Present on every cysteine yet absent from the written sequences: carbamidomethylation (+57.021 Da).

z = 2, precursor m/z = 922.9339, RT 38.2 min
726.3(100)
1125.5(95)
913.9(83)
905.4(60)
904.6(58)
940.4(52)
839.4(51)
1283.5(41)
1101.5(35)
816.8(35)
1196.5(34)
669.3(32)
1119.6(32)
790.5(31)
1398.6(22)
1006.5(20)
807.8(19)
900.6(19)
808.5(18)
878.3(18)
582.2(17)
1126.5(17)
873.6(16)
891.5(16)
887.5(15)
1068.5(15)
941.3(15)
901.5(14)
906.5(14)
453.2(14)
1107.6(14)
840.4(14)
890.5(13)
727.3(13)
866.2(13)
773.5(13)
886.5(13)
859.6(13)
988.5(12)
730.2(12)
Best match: VLSFDSAGQTLGSEYDR - 0.99
Mods: none
Molecular formula: C79H121N21O30
Theoretical neutral mass: 1843.8588 Da
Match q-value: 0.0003
Peak identities: 726.3 (y6); 1125.5 (y10); 913.9 (prec-H2O(2+)); 905.4 (b9); 940.4 (y8); 839.4 (y7); 1283.5 (y12); 1101.5 (b11-H2O); 816.8 (y15(2+)); 1196.5 (y11); 669.3 (y5); 1119.6 (b11); 1398.6 (y13); 1006.5 (b10); 582.2 (y4); 1126.5 (y10 iso1); 873.6 (y16(2+)); 887.5 (b9-H2O); 1068.5 (y9); 941.3 (y8 iso1); 906.5 (b9 iso1); 453.2 (y3); 840.4 (y7 iso1); 727.3 (y6 iso1); 773.5 (y14(2+)); 988.5 (b10-H2O)

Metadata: Conditions of this sample: run type: standard; material: synthetic tryptic peptide pool. Mass spectrometer: Orbitrap Fusion ETD. Fragmentation method: CID. The fragment scans are low resolution (about ±0.5 m/z). The peptides are synthetic standards.